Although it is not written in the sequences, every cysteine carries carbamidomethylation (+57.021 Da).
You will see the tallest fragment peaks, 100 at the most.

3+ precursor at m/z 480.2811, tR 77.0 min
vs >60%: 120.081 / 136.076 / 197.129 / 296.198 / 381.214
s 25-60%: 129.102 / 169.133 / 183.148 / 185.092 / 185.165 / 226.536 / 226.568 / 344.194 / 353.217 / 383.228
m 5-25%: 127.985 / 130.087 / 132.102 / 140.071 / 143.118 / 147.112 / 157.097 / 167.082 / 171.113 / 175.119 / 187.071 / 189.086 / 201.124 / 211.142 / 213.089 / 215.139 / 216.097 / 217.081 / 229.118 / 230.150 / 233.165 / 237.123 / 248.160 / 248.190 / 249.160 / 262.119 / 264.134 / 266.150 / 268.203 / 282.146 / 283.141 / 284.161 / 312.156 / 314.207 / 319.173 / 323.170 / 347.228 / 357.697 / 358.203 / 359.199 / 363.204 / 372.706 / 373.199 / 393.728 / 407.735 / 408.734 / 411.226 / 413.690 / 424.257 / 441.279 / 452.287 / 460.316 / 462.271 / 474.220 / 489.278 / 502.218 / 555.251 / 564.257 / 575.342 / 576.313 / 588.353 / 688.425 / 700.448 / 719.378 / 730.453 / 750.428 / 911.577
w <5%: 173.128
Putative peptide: KAIQFYIDLVTK
Probability correct: 0.50
Not ruled out: KALQFYIDLVTK - 0.50
Mass alone cannot separate the I and L versions.
Measured neutral mass: 1437.821 Da
Explained peaks (best match):
136.076 → imm Y
120.081 → imm F
296.198 → b3-NH3
129.102 → y1-H2O
248.160 → y2
588.353 → b5
575.342 → y5
688.425 → y6
460.316 → y4
147.112 → y1
441.279 → b4
314.207 → internal LVT
130.087 → y1-NH3
347.228 → y3
424.257 → b4-NH3
230.150 → y2-H2O

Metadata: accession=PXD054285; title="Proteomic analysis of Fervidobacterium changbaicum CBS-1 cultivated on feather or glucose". Taxon: Fervidobacterium changbaicum. Sample conditions: strain: CBS-1; genome: CP026721. Protein cleavage by trypsin. Instrument = Orbitrap Exploris 480.